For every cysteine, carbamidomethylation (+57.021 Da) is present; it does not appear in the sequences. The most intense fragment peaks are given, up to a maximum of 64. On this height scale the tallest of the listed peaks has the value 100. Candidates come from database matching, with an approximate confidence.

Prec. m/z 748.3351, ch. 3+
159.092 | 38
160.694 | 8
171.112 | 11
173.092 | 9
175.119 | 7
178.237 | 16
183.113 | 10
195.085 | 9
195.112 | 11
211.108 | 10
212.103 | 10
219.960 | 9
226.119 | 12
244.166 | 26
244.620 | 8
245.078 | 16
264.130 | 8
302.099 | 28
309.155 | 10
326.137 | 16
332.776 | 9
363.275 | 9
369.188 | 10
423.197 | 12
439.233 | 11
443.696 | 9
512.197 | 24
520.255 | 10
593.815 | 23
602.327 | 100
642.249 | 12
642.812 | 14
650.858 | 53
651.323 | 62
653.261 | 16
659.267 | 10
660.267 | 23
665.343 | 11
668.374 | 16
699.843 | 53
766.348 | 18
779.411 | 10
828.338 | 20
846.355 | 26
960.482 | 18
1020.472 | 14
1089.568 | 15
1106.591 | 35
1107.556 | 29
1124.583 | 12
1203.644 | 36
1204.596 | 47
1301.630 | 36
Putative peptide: [-17.0265]-QVDEGM[+15.9949]WPPPNNLLNQS[+79.9663]PK
Probability correct: 98%
PTMs: cyclisation to pyroglutamate on the N-terminus, oxidation on M6 and phosphorylation on S17; Formula: C95H144N25O34PS; Theoretical neutral mass: 2241.9766 Da; Precursor mass error: +3.1 ppm; Explained intensity: 62%; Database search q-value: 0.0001; Source protein: SRC kinase signaling inhibitor 1 (Srcin1, Q9QWI6); Residues: 895-913
Interpreted peaks: 159.092 Imm-W, 183.113 a2, 195.112 internal-PP, 211.108 b2, 212.103 internal-PN, 244.166 y2, 245.078 internal-DE, 302.099 internal-DEG, 309.155 internal-PPN, 326.137 b3, 423.197 internal-PPNN, 439.233 internal-PNNL, 512.197 b5, 520.255 internal-PPPNN, 602.327 y11-98^2+, 642.812 y11-17^2+, 650.858 y12-98^2+, 651.323 y11^2+, 653.261 y5, 668.374 y6-98, 699.843 y12^2+, 766.348 y6, 1106.591 y10-98, 1203.644 y11-98, 1301.630 y11

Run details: The sample material stems from Mus musculus. The sample: strain: C57; material: sensorimotor cortex homogenate; treatment: alpha-synuclein preformed fibrils; time: 3 months post-injection; extract: phosphopeptide enrichment (PolyMAC). Protein cleavage by trypsin. Mass spectrometer: Orbitrap Fusion Lumos. Fragmentation method: HCD.